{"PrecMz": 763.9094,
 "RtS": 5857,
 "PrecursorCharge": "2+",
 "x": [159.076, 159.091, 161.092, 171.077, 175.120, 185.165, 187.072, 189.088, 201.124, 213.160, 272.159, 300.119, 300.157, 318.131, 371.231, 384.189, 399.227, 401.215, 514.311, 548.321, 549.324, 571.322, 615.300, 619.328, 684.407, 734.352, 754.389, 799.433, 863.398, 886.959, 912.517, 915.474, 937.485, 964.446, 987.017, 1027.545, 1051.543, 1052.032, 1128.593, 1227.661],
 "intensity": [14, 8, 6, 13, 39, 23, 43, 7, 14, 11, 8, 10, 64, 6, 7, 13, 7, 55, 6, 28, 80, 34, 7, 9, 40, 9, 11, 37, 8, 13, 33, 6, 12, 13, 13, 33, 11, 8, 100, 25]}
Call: GELVTDIDIGIPER - 0.99
PTMs: none
Elemental formula: C66H111N17O24
Error: +3.6 ppm
Cleavages seen: 10 of 13
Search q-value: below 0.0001
From protein: PPM-type phosphatase domain-containing protein (A0A8R2LXC6)
Measured neutral mass: 1525.804 Da
Order taken from the database: G1-E2, G10-I11, P12-E13
Assignments:
a2 159.076
y1 175.120
internal LV-CO 185.165
b2 187.072
internal VT 201.124
internal LV 213.160
a3 272.159
b3 300.157
a4 371.231
y3-NH3 384.189
b4 399.227
y3 401.215
y5 571.322
b6 615.300
y6 684.407
y7 799.433
y8 912.517
y9 1027.545
y10 1128.593
y11 1227.661

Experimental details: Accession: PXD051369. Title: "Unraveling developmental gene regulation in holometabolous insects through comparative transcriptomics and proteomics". The sample was obtained from Bombyx mori. Enzymatic digestion was performed using trypsin. Fragmentation by HCD; spectra measured on Orbitrap Exploris 480.